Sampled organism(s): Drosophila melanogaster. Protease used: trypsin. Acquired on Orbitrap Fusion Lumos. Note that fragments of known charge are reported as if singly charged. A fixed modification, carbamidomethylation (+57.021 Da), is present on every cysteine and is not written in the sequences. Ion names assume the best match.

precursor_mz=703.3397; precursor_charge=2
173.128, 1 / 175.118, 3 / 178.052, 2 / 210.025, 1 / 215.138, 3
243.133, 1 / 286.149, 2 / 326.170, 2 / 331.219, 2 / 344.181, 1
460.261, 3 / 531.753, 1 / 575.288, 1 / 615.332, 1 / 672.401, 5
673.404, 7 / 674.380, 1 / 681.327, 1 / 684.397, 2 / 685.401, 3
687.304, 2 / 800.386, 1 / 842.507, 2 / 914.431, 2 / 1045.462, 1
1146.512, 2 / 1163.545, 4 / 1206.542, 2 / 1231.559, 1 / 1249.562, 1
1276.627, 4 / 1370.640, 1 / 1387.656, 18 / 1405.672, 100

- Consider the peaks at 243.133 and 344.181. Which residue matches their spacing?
  Gap: 101.048 | Match: threonine (T) | Residue mass: 101.048

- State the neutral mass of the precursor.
  First m/z − 1.00728, then × 2: 1404.665 Da.

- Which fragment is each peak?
  y1	175.12
a2	215.14
b2	243.13
b3-H2O	326.17
y2	331.22
b3	344.18
y3	460.26
y8(2+)	531.75
y4	575.29
y5-NH3	687.30
y6-NH3	800.39
y7-NH3	914.43
y8-NH3	1045.46
y9-NH3	1146.51
y9	1163.55
b10	1231.56
y10	1276.63
p	1405.67

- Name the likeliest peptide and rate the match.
  ELTMNIEDERR (near certain)

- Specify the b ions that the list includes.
  b2, b3 and b10.

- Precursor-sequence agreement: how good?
  The calculated m/z comes out at 703.3406, for an error of -1.3 ppm.

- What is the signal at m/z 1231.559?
  The peak at m/z 1231.559 is assigned to b10, which represents the first 10 residues (ELTMNIEDER), charge 1+.